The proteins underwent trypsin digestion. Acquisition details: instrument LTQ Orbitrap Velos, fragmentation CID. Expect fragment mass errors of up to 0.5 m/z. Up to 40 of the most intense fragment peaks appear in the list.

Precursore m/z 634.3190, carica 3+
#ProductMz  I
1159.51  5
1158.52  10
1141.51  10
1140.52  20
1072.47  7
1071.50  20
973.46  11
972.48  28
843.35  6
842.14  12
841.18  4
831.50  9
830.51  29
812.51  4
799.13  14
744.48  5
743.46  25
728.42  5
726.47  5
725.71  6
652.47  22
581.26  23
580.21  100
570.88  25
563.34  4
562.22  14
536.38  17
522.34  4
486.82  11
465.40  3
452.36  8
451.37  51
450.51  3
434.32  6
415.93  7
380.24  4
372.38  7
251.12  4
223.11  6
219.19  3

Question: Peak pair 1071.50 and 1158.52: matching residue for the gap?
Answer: The residue mass of serine (S) is 87.03, which matches the gap of 87.02.

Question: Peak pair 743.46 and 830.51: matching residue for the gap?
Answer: gap=87.05; residue=serine (S); residue mass=87.03

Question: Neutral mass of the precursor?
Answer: It comes to 1899.935 Da, via (m/z − 1.00728) × 3.

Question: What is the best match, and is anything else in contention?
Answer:
#1 (itraq8)-EM(ox)FDEVSYEK(itraq8) | 0.99

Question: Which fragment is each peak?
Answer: y3 2+ = 372.38, y4 2+ = 415.93, y1 = 451.37, y1 iso1 = 452.36, y5 2+ = 465.40, b5 2+ = 486.82, b6 2+ = 536.38, b7-H2O 2+ = 570.88, y2 or b7 2+ = 580.21, b8-H2O 2+ or y8-NH3 2+ = 652.47, b3 = 728.42, y3 = 743.46, y3 iso1 = 744.48, y4-H2O = 812.51, y4 = 830.51, y4 iso1 = 831.50, b5 = 972.48, b5 iso1 = 973.46, b6 = 1071.50, b6 iso1 = 1072.47, b7-H2O = 1140.52, b7-H2O iso1 = 1141.51, b7 = 1158.52, b7 iso1 = 1159.51

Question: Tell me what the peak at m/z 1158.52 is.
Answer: Ion b7 is the peak at m/z 1158.52: the first 7 residues (EMFDEVS), charge 1+.

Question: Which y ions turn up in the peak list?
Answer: y1, y3, y4 and y5.

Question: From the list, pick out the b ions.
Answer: b3, b5, b6 and b7.

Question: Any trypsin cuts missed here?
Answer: No.